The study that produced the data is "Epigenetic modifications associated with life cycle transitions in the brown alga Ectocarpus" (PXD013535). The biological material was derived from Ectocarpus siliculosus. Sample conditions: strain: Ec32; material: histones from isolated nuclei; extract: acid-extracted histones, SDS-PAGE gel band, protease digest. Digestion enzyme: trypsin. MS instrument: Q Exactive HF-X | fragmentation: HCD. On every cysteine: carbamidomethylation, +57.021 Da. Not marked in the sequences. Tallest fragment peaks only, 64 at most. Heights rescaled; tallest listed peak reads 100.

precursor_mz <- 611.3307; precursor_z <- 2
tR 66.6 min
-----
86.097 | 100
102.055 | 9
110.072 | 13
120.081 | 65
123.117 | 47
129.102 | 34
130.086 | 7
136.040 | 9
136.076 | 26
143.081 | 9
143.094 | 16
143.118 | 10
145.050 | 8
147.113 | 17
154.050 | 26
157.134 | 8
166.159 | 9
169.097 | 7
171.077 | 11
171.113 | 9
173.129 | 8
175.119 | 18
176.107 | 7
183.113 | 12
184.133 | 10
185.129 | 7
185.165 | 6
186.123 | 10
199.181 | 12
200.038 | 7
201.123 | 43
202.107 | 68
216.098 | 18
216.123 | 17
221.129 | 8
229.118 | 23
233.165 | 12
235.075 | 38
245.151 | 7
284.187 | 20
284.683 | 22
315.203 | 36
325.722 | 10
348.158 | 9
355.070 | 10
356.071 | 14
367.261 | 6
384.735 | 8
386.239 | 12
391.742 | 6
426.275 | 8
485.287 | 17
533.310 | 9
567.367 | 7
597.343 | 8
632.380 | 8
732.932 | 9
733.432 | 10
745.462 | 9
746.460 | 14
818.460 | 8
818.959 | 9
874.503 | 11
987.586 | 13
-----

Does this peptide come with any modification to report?
Yes. Mods: oxidation on M2.

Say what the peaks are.
86.097 is imm(L/I) | 120.081 is imm(F) | 201.123 is y_2-NH3+ | 235.075 is b_2+ | 315.203 is y_3+ | 129.102 is y_1-H2O+ | 147.113 is y_1+ | 485.287 is y_9-H2O++ | 987.586 is y_9+ | 386.239 is y_4+ | 874.503 is y_8+ | 171.077 is b_2-CH4SO+ | 533.310 is y_5+ | 745.462 is y_7+ | 348.158 is b_3+ | 102.055 is imm(E) | 632.380 is y_6+ | 130.086 is y_1-NH3+

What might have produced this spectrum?
SM[Oxidation]LELVFAPAK - high, 99%

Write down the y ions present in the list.
y1, y3, y4, y5, y6, y7, y8 and y9.

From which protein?
Amine oxidase (PDS, D8LPN3), residues 444 to 454.

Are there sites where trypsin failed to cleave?
Count: 0.

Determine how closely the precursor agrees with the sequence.
Calc. m/z 611.3310, error -0.5 ppm.